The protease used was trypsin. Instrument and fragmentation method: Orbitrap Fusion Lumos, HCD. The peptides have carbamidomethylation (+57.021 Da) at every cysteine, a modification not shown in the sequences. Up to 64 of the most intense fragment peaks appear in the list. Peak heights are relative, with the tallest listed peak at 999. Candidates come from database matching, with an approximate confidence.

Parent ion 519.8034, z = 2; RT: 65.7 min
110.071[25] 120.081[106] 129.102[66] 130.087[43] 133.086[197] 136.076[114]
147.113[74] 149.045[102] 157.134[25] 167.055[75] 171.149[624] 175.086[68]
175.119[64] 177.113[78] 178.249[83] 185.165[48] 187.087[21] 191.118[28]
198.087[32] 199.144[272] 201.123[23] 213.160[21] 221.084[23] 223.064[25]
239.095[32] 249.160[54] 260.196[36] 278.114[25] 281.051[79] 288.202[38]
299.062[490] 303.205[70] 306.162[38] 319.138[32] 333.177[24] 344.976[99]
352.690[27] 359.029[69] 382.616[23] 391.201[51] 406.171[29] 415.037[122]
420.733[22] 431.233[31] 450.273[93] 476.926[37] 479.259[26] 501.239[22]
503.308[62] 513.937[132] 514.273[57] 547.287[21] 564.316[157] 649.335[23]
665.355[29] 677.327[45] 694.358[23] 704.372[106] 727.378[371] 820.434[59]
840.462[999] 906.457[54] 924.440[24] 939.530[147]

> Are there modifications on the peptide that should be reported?
The answer is no.

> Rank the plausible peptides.
1) VVLYNFGVK (99%)

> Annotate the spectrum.
120.081: immonium F; 129.102: y(1)-H2O; 130.087: y(1)-NH3; 136.076: immonium Y; 147.113: y(1); 171.149: a(2); 185.165: internal VL-CO; 199.144: b(2); 213.160: internal VL; 278.114: internal YN; 303.205: y(3); 319.138: internal NFG; 420.733: y(7)^2+; 450.273: y(4); 547.287: y(5)-NH3; 564.316: y(5); 727.378: y(6); 840.462: y(7); 939.530: y(8)

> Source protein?
Carbamoyl phosphate synthase small chain (carA, Q2RK41), residues 176 to 184; it is shared, with other genes numbering 1.

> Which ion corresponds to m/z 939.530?
The m/z 939.530 peak is y(8), meaning the last 8 residues (VLYNFGVK), charge 1+.